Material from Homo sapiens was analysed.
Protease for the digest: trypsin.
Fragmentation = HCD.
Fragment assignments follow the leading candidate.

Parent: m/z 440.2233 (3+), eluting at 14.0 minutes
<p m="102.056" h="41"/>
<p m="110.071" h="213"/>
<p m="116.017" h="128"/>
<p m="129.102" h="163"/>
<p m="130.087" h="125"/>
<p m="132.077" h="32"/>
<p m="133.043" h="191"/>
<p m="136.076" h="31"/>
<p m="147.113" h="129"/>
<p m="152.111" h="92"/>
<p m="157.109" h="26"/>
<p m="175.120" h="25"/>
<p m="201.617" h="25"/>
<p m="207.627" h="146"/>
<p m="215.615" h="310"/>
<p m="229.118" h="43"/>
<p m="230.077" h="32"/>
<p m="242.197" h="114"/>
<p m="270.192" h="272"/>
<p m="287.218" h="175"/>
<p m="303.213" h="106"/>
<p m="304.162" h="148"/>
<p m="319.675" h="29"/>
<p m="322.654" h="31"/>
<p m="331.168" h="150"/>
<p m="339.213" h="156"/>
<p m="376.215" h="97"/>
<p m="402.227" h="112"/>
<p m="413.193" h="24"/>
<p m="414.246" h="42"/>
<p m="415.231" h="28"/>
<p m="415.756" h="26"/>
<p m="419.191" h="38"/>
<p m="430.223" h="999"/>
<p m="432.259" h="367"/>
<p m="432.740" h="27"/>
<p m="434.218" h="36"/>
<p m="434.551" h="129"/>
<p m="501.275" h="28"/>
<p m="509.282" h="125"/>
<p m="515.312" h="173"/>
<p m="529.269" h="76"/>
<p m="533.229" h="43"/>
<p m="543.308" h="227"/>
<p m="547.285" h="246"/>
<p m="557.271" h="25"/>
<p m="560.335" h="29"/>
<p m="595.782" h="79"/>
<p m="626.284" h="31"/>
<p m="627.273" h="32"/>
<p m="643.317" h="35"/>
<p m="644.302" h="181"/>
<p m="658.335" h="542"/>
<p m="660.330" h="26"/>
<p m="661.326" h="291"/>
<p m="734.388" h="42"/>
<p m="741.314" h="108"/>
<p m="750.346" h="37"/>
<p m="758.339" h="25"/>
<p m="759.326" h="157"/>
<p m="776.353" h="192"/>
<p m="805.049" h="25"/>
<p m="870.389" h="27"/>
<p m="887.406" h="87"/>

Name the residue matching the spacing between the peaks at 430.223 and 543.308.
They sit 113.085 apart, and that matches leucine or isoleucine (L/I) (residue mass 113.084).

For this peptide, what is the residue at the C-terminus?
Residue: lysine (K).

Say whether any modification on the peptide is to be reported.
Yes, the following: carbamidomethylation on C3.

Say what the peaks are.
y1 +K 147.113 | y2 +R 303.213 | y2++ 152.111 | y3 +E 432.259 | y4 +D 547.285 | y5 +N 661.326 | y5++ 331.168 | y6 +D 776.353 | b2 +RI 270.192 | b3 +C[Carbamidomethyl] 430.223 | b3++ 215.615 | b4 +L 543.308 | b5 +D 658.335 | b7 +ND 887.406 | y1-H2O 129.102 | y1-NH3 130.087 | y3-H2O 414.246 | y3-NH3 415.231 | y3-H2O++ 207.627 | y4-H2O 529.269 | y5-H2O 643.317 | y5-NH3 644.302 | y5-NH3++ 322.654 | y6-H2O 758.339 | y6-NH3 759.326 | b3-NH3 413.193 | a2 242.197 | a3 402.227 | a4 515.312 | prec-H2O+++ 434.218 | prec-NH3+++ 434.551 | internal LD 229.118 | internal DN 230.077 | immonium E 102.056 | immonium C(cam) 133.043

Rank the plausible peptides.
RIC[Carbamidomethyl]LDNDERK (99%)

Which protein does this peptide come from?
Centromere protein C (CENPC, Q03188), residues 798 to 807.

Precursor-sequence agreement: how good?
Calc. m/z 440.2226, error +1.6 ppm.

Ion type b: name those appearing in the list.
b2, b3, b4, b5 and b7.

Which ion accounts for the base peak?
The ion at m/z 430.223 is b3, corresponding to the first 3 residues (RIC), charge 1+.